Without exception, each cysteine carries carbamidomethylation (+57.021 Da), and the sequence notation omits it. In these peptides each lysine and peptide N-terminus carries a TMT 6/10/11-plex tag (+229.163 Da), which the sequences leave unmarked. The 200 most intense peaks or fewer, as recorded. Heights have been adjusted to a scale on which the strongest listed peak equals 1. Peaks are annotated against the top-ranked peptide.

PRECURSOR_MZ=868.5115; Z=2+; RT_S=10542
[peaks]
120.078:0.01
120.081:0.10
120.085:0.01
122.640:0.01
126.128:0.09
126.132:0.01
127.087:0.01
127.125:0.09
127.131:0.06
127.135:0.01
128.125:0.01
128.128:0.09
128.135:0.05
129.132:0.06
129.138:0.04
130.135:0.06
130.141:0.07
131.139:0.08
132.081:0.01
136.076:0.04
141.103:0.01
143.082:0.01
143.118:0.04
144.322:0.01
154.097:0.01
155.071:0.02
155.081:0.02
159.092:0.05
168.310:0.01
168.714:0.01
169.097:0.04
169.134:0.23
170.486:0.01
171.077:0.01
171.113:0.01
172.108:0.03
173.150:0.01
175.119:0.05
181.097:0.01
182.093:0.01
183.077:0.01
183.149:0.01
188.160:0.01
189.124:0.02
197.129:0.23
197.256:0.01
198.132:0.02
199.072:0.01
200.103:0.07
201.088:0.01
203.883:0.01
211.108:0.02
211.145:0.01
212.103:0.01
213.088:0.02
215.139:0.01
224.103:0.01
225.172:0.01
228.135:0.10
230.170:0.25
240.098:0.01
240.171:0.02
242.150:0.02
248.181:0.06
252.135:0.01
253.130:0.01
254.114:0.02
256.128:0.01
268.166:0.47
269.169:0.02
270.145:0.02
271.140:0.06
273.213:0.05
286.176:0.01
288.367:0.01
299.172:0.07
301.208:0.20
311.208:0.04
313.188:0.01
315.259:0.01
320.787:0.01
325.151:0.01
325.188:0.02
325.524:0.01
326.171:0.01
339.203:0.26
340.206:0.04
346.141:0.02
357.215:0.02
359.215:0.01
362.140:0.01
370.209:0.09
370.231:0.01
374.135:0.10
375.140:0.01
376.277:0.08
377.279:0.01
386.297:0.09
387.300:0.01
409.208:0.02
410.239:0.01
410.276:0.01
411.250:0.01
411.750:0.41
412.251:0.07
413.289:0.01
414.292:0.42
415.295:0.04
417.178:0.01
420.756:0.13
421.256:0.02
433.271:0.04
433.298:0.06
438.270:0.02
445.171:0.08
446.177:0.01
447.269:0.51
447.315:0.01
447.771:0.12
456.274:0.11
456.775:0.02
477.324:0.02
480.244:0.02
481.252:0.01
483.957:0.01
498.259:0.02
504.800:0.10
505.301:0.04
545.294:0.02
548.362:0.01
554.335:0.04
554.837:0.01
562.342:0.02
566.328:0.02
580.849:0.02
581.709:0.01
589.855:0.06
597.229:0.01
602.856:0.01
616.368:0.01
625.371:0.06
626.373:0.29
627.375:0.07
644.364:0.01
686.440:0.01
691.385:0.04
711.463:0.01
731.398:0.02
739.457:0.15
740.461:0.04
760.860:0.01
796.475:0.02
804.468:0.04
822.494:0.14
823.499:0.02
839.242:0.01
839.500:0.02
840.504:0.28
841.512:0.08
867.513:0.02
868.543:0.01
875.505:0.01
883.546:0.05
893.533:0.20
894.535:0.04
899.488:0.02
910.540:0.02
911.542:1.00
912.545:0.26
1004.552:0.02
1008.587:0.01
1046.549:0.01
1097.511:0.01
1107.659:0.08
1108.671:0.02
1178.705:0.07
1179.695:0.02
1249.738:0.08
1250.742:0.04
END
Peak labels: 189.124 [y2 +AV], 301.208 [b1 +A], 414.292 [b2 +I], 626.373 [b4 +PD], 739.457 [b5 +L], 840.504 [b6 +T], 911.542 [b7 +A], 1008.587 [b8 +P], 1107.659 [b9 +V], 1178.705 [b10 +A], 1249.738 [b11 +A], 171.113 [y2-H2O], 242.150 [y3-H2O], 370.209 [y4-H2O], 822.494 [b6-H2O], 893.533 [b7-H2O], 273.213 [a1], 386.297 [a2], 711.463 [a5], 883.546 [a7], 252.135 [int TAP-H2O], 268.166 [int APV], 270.145 [int TAP], 271.140 [int QAA], 286.176 [int LTA], 299.172 [int AVQ], 326.171 [int IPD], 339.203 [int APVA], 438.270 [int PVAAV], 498.259 [int PDLTA], 566.328 [int PVAAVQ], 230.170 [intact tag], 126.128 [reporter ion], 126.132 [reporter ion], 127.125 [reporter ion], 127.131 [reporter ion], 127.135 [reporter ion], 128.125 [reporter ion], 128.128 [reporter ion], 128.135 [reporter ion], 129.132 [reporter ion], 129.138 [reporter ion], 130.135 [reporter ion], 130.141 [reporter ion], 131.139 [reporter ion], 269.169 [int APV+i], 340.206 [int APVA+i], 387.300 [a2+i], 415.295 [b2+i], 627.375 [b4+i], 740.461 [b5+i], 823.499 [b6-H2O+i], 841.512 [b6+i], 894.535 [b7-H2O+i], 912.545 [b7+i], 1108.671 [b9+i], 1250.742 [b11+i]
Hits:
  AIPDLTAPVAAVQAAV	99%
Modifications: only the fixed ones
Elemental formula: C76[13C]4H135N18[15N]O23
Error: +0.1 ppm
Share of listed intensity explained: 57%
Cleavages seen: 11 of 15
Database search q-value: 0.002
Protein's organism: Homo sapiens
Neutral mass: 1735.008 Da
Residues whose order the peaks leave open: P3-D4, V12-A14, A15-V16

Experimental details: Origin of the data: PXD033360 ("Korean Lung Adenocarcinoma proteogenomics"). The sample under study is from Homo sapiens. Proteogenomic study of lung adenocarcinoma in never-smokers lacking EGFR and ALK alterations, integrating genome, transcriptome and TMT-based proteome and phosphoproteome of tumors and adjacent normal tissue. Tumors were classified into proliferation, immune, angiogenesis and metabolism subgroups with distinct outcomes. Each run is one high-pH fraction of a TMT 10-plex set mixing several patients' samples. Sample conditions: material: lung tissue; clinical group: never-smoker lung adenocarcinoma without EGFR or ALK alteration; extract: tryptic peptides, high-pH reversed-phase fraction, global proteome; fraction: 6. The peptides result from digestion with trypsin. Acquisition details: instrument Q Exactive, fragmentation HCD.